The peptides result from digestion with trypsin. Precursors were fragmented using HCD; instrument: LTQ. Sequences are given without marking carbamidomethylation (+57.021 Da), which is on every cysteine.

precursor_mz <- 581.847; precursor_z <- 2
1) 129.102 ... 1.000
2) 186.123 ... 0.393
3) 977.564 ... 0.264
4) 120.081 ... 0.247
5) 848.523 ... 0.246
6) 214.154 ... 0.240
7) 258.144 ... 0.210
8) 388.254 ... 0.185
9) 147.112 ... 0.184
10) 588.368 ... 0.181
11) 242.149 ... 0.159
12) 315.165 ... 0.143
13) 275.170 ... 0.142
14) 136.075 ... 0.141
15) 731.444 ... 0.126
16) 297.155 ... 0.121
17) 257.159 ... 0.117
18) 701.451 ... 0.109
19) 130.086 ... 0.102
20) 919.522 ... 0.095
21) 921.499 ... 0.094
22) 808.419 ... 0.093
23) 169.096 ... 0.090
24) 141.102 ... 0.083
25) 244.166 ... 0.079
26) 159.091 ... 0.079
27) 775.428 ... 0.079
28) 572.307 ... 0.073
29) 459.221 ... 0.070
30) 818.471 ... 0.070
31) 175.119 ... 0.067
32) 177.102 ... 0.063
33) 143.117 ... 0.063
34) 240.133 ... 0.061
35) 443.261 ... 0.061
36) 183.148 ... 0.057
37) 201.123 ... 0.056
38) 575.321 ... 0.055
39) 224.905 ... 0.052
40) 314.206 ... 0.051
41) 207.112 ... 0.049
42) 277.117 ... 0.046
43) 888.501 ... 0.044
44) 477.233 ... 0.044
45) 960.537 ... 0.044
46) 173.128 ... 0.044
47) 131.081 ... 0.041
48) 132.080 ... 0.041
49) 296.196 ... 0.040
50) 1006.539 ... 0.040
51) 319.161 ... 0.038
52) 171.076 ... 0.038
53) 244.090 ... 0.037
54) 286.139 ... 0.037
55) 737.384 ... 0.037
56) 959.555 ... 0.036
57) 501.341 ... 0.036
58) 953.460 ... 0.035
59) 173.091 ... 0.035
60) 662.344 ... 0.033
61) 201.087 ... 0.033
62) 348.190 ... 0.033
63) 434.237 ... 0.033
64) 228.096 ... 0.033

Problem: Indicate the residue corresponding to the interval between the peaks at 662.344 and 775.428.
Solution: The peaks are 113.084 apart, matching leucine or isoleucine (L/I) with residue mass 113.084.

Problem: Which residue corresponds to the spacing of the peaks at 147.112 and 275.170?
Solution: The difference is 128.058, which corresponds to glutamine (Q), residue mass 128.059.

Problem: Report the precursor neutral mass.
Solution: 1161.679 Da = 2 × (m/z − 1.00728).

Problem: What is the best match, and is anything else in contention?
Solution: GKEFLSIIQK
How sure: 99%

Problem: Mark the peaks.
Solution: 147.112 (y1); 275.170 (y2); 388.254 (y3); 501.341 (y4); 588.368 (y5); 701.451 (y6); 848.523 (y7); 977.564 (y8); 186.123 (b2); 315.165 (b3); 575.321 (b5); 662.344 (b6); 775.428 (b7); 129.102 (y1-H2O); 130.086 (y1-NH3); 257.159 (y2-H2O); 258.144 (y2-NH3); 959.555 (y8-H2O); 960.537 (y8-NH3); 169.096 (b2-NH3); 297.155 (b3-H2O); 173.128 (LS-CO internal); 201.123 (LS internal); 214.154 (IQ-CO internal); 242.149 (IQ internal); 277.117 (EF internal); 296.196 (LSI-H2O internal); 314.206 (LSI internal); 348.190 (FLS internal); 477.233 (EFLS internal); 120.081 (Imm-F)

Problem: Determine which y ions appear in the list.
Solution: y1, y2, y3, y4, y5, y6, y7 and y8.

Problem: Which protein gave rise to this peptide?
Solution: Phosphoserine aminotransferase 1, chloroplastic (PSAT1, Q96255), residues 112 to 121; it is shared, with other genes numbering 5.